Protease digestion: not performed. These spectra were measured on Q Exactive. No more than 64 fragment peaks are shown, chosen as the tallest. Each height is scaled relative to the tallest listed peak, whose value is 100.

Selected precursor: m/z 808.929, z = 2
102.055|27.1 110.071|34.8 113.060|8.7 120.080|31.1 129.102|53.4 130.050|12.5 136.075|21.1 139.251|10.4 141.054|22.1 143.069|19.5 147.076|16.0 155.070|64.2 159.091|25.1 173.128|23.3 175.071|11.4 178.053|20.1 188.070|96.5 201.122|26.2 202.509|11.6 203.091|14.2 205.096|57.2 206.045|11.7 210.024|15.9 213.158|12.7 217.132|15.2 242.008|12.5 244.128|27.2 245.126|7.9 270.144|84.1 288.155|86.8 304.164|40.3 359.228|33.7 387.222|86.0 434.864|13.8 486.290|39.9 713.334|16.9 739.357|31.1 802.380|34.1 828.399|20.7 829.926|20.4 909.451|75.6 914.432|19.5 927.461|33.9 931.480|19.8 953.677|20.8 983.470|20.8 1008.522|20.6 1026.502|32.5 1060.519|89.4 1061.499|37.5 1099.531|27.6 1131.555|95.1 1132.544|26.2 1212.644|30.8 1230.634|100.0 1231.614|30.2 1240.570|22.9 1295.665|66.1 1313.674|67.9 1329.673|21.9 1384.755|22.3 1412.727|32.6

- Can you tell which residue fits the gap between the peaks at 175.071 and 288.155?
  Between the peaks lies a gap of 113.084, matching leucine or isoleucine (L/I), for which the residue mass is 113.084.

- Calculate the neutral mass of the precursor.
  Subtract 1.00728 from the m/z and multiply the result by 2: 1615.843 Da.

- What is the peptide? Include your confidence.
  SSLVVAPRC[Carbamidomethyl]ELTVW (confident)

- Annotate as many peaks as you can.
  y1 (205.096) | y2 (304.164) | y8 (1060.519) | y9 (1131.555) | y10 (1230.634) | b2 (175.071) | b3 (288.155) | b4 (387.222) | b5 (486.290) | b11 (1212.644) | b12 (1313.674) | b3-H2O (270.144) | b12-H2O (1295.665) | a2 (147.076) | a4 (359.228) | int SL-CO (173.128) | int SL (201.122) | int LV (213.158) | Imm-E (102.055) | Imm-W (159.091)

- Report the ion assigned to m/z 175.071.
  m/z 175.071 = b2; the first 2 residues (SS), charge 1+.